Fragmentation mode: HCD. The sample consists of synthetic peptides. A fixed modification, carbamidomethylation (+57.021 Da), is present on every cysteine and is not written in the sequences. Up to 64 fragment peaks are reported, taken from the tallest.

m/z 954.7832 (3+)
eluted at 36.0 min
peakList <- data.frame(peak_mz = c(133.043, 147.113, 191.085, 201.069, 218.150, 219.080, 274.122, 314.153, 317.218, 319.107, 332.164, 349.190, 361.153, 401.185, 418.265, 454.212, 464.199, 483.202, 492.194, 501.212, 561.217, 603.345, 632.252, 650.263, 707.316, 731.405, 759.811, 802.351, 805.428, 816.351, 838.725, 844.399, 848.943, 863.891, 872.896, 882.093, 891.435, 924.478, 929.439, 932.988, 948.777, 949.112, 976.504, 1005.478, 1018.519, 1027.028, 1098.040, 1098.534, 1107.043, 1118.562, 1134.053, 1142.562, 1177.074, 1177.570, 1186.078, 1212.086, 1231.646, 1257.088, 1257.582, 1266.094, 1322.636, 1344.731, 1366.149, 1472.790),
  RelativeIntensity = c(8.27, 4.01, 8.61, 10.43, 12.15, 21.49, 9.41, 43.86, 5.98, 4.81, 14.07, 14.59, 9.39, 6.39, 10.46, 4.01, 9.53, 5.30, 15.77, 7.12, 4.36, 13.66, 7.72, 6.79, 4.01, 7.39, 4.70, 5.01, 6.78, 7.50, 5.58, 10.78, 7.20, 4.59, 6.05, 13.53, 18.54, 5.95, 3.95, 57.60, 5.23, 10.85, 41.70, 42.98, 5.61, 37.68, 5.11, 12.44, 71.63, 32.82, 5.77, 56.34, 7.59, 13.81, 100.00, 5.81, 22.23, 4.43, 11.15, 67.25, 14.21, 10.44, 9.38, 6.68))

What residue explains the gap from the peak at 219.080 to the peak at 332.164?
Gap of 113.084 observed, consistent with residue mass 113.084 for leucine or isoleucine (L/I).

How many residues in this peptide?
Residue count: 26.

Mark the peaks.
| m/z | ion |
|---|---|
| 147.113 | y1 |
| 218.150 | y2 |
| 317.218 | y3 |
| 418.265 | y4 |
| 603.345 | y6 |
| 731.405 | y7 |
| 891.435 | y8 |
| 1005.478 | y9 |
| 1118.562 | y10 |
| 1231.646 | y11 |
| 1344.731 | y12 |
| 1472.790 | y13 |
| 805.428 | y14^2+ |
| 848.943 | y15^2+ |
| 932.988 | y17^2+ |
| 976.504 | y18^2+ |
| 1027.028 | y19^2+ |
| 1107.043 | y20^2+ |
| 1142.562 | y21^2+ |
| 1186.078 | y22^2+ |
| 1266.094 | y23^2+ |
| 844.399 | y23^3+ |
| 1322.636 | y24^2+ |
| 882.093 | y24^3+ |
| 1366.149 | y25^2+ |
| 219.080 | b2 |
| 332.164 | b3 |
| 492.194 | b4 |
| 650.263 | b6 |
| 759.811 | b14^2+ |
| 816.351 | b15^2+ |
| 872.896 | b16^2+ |
| 929.439 | b17^2+ |
| 924.478 | y17-17^2+ |
| 1018.519 | y19-17^2+ |
| 1098.040 | y20-18^2+ |
| 1098.534 | y20-17^2+ |
| 1134.053 | y21-17^2+ |
| 1177.074 | y22-18^2+ |
| 1177.570 | y22-17^2+ |
| 1257.088 | y23-18^2+ |
| 1257.582 | y23-17^2+ |
| 201.069 | b2-18 |
| 314.153 | b3-18 |
| 561.217 | b5-18 |
| 632.252 | b6-18 |
| 863.891 | b16-18^2+ |
| 191.085 | a2 |
| 464.199 | a4 |
| 948.777 | p-18^3+ |
| 949.112 | p-17^3+ |
| 274.122 | LC internal |
| 319.107 | CSA internal |
| 361.153 | SLC internal |
| 133.043 | imm. C(cam) |

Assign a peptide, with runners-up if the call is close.
* MSLCSACTSPASHQLLLNCQGQTVAK (confidence 99%)